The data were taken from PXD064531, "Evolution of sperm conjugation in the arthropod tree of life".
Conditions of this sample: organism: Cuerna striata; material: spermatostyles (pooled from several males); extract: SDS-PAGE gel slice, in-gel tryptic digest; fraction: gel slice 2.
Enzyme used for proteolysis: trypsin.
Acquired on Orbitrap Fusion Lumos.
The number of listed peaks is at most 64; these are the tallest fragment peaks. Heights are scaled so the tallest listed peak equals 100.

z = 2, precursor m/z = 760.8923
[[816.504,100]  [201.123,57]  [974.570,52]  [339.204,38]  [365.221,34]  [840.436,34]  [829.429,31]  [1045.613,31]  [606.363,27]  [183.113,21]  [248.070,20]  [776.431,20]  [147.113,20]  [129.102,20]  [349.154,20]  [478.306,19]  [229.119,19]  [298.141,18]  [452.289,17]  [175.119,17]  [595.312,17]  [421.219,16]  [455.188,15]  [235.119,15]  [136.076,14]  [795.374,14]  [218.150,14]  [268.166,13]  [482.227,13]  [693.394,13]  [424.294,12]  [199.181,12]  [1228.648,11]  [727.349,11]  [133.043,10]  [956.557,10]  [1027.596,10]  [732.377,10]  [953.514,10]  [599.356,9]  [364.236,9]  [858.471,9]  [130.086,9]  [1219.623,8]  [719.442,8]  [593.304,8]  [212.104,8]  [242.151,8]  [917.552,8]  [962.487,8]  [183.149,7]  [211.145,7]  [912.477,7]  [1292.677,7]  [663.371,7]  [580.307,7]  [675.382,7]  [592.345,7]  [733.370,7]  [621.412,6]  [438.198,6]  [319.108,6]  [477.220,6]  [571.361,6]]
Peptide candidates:
1) EVSC(+57.02)AGTPLGAIFAK	99%
Mods: carbamidomethylation on C4; Chemical formula: C67H109N17O21S; Error: -0.3 ppm; Bond coverage: 11 of 14
Interpreted peaks:
[[816.504,100][y8+]  [201.123,57][a2+]  [974.570,52][y10+]  [339.204,38][int. PLGA]  [365.221,34][y3+]  [840.436,34][unassigned]  [829.429,31][unassigned]  [1045.613,31][y11+]  [606.363,27][y6+]  [183.113,21][unassigned]  [248.070,20][int. SC(+57.02)]  [776.431,20][unassigned]  [147.113,20][y1+]  [129.102,20][y1-H2O+]  [349.154,20][unassigned]  [478.306,19][y4+]  [229.119,19][b2+]  [298.141,18][b3-H2O+]  [452.289,17][int. PLGAI]  [175.119,17][unassigned]  [595.312,17][unassigned]  [421.219,16][unassigned]  [455.188,15][unassigned]  [235.119,15][unassigned]  [136.076,14][unassigned]  [795.374,14][unassigned]  [218.150,14][y2+]  [268.166,13][int. PLG]  [482.227,13][unassigned]  [693.394,13][unassigned]  [424.294,12][unassigned]  [199.181,12][unassigned]  [1228.648,11][unassigned]  [727.349,11][unassigned]  [133.043,10][Imm-C(cam)]  [956.557,10][y10-H2O+]  [1027.596,10][y11-H2O+]  [732.377,10][unassigned]  [953.514,10][unassigned]  [599.356,9][int. PLGAIF]  [364.236,9][unassigned]  [858.471,9][unassigned]  [130.086,9][y1-NH3+]  [1219.623,8][unassigned]  [719.442,8][y7+]  [593.304,8][unassigned]  [212.104,8][unassigned]  [242.151,8][int. LGA]  [917.552,8][y9+]  [962.487,8][unassigned]  [183.149,7][int. PL-CO]  [211.145,7][int. PL]  [912.477,7][unassigned]  [1292.677,7][y13+]  [663.371,7][unassigned]  [580.307,7][unassigned]  [675.382,7][unassigned]  [592.345,7][unassigned]  [733.370,7][unassigned]  [621.412,6][unassigned]  [438.198,6][unassigned]  [319.108,6][int. SC(+57.02)A]  [477.220,6][unassigned]  [571.361,6][unassigned]]